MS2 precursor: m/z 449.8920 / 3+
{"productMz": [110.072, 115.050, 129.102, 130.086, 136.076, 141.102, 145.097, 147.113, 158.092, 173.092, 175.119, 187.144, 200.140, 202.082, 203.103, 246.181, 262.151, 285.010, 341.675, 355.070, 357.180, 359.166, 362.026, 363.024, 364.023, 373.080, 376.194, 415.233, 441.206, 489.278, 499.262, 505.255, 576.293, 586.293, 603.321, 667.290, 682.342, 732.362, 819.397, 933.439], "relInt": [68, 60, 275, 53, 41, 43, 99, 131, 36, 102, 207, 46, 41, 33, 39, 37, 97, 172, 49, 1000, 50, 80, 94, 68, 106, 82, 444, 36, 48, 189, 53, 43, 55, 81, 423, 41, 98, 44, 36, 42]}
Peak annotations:
| m/z | ion |
|---|---|
| 376.194 | y3 |
| 603.321 | y5 |
| 175.119 | y1 |
| 489.278 | y4 |
| 173.092 | b2 |
| 145.097 | a2 |
| 262.151 | y2 |
| 586.293 | y5-NH3 |
| 359.166 | y3-NH3 |
| 357.180 | internal ENI |
| 732.362 | y6 |
| 933.439 | y8 |
| 158.092 | y1-NH3 |
| 819.397 | y7 |
| 415.233 | b3 |
| 202.082 | internal NS |
Best match: ATK(+114.04)NSENINSR
Posterior probability: 99%
Other possibilities: none found
Elemental formula: C52H90N20O22 | Error: +0.2 ppm | Bond coverage: 9 of 10 | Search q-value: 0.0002 | From protein: 60s ribosomal protein l30 (A0A0F7SJ26) | Observed mass: 1346.654 Da | Order taken from the database: A1-T2

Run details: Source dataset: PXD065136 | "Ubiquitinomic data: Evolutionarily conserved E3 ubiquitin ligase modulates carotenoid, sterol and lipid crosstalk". Organism(s): Phaffia rhodozyma. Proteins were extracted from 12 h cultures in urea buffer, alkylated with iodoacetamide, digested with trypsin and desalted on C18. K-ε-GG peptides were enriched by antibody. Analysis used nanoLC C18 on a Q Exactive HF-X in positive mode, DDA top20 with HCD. Recorded for this sample: strain: CBS 6938; genotype: wild type; material: cells; time: 12 h culture; extract: K-ε-GG ubiquitin remnant peptide enrichment. For digestion, trypsin was used. Instrument and fragmentation method: Q Exactive HF-X, HCD.